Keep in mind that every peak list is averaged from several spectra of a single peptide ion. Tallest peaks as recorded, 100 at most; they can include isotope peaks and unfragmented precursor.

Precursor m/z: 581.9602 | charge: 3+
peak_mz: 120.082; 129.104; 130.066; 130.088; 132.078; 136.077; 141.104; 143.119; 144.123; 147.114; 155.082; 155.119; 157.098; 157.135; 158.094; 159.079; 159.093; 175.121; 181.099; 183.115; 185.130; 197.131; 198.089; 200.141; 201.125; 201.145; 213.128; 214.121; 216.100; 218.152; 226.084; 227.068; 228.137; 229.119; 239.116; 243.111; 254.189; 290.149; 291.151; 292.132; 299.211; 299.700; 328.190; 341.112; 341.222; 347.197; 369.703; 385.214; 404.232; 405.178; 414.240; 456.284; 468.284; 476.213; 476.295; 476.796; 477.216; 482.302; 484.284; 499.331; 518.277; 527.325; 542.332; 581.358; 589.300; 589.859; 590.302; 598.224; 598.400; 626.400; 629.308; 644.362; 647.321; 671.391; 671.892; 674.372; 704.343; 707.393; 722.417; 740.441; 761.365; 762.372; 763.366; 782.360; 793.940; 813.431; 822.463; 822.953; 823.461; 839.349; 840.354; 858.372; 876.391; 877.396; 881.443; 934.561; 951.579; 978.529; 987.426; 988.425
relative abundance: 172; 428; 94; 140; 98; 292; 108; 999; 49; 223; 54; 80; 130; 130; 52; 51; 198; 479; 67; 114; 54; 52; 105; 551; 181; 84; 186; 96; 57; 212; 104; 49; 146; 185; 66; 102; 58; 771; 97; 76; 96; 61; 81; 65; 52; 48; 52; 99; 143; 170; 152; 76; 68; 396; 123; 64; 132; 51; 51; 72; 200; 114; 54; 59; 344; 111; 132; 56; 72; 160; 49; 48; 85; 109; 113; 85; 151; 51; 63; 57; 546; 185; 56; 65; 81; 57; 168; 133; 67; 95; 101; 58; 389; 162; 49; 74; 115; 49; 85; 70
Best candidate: (cam)-LKDLVNQDGGENWAK
Conf.: strong, 85%
Next best: LK(cam)DLVNQDGGENWAK, very weak, 10%
The fragments leave the site open.
PTMs: carbamidomethylation on the N-terminus
Monoisotopic mass: 1742.8588 Da
Protein: Fumarate reductase flavoprotein subunit (frdA, P00363)
Location: 437-451
Organism: Escherichia coli
Order not fixed by the main ion series: L1-K2, V5-N6
Peaks accounted for, assuming the first: 129.10 y1-H2O+; 130.09 y1-NH3+; 141.10 b2-H2O++; 143.12 a1+; 144.12 a1+ M+1; 147.11 y1+; 159.09 immonium W; 200.14 y2-H2O+; 201.13 y2-NH3+; 201.15 y2-H2O+ M+1; 218.15 y2+; 299.21 b2+; 328.19 DLV internal; 404.23 y3+; 414.24 b3+; 456.28 KDLV internal; 499.33 a4+; 518.28 y4+; 527.33 b4+; 629.31 y5-H2O+; 647.32 y5+; 704.34 y6+; 740.44 b6+; 761.37 y7+; 762.37 y7+ M+1; 763.37 y7+ M+2; 876.39 y8+; 877.40 y8+ M+1; 987.43 y9-NH3+; 988.43 y9-NH3+ M+1

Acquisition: The sample was taken from Escherichia coli. Fragmentation technique: HCD.